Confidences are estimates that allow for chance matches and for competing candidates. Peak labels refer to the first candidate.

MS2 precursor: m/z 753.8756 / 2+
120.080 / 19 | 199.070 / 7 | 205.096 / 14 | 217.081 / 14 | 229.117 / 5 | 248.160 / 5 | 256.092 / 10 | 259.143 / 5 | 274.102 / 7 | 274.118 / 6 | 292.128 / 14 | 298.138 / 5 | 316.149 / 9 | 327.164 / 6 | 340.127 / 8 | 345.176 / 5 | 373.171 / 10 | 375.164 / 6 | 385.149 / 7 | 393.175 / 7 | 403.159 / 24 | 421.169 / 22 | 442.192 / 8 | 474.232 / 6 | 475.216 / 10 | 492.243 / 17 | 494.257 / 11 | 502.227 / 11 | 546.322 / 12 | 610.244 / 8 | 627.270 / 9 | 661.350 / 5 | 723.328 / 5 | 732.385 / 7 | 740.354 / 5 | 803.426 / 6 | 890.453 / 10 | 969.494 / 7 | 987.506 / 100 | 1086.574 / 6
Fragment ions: [(248.160, "y2+"), (546.322, "y5+"), (661.350, "y6+"), (732.385, "y7+"), (803.426, "y8+"), (890.453, "y9+"), (987.506, "y10+"), (494.257, "y10++"), (1086.574, "y11+"), (205.096, "b2+"), (292.128, "b3+"), (421.169, "b4+"), (969.494, "y10-H2O+"), (274.118, "b3-H2O+"), (403.159, "b4-H2O+"), (502.227, "b5-H2O+"), (393.175, "a4+"), (199.070, "internal SE-H2O"), (217.081, "internal SE"), (229.117, "internal EV"), (256.092, "internal GSE-H2O"), (274.102, "internal GSE"), (298.138, "internal SEV-H2O"), (316.149, "internal SEV"), (327.164, "internal PSAA"), (373.171, "internal GSEV"), (442.192, "internal PSAAD"), (120.080, "imm. F")]
Rank 1: FGSEVPSAADNALTK [0.99]
Modifications: none
Formula: C65H103N17O24
Monoisotopic mass: 1505.7362 Da
Precursor error: +0.3 ppm
Intensity explained: 80%
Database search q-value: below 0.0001
Species: Phaeodactylum tricornutum
Measured neutral mass: 1505.737 Da

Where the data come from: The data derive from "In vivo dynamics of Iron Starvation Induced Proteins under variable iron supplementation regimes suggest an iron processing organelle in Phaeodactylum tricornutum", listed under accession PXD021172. The sample originates from Phaeodactylum tricornutum. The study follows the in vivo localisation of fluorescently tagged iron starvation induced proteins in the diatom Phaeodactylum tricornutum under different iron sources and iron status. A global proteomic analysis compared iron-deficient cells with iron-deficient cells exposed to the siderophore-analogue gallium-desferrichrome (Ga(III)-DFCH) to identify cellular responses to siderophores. Protein digestion was performed with trypsin. The instrument used was Q Exactive Plus.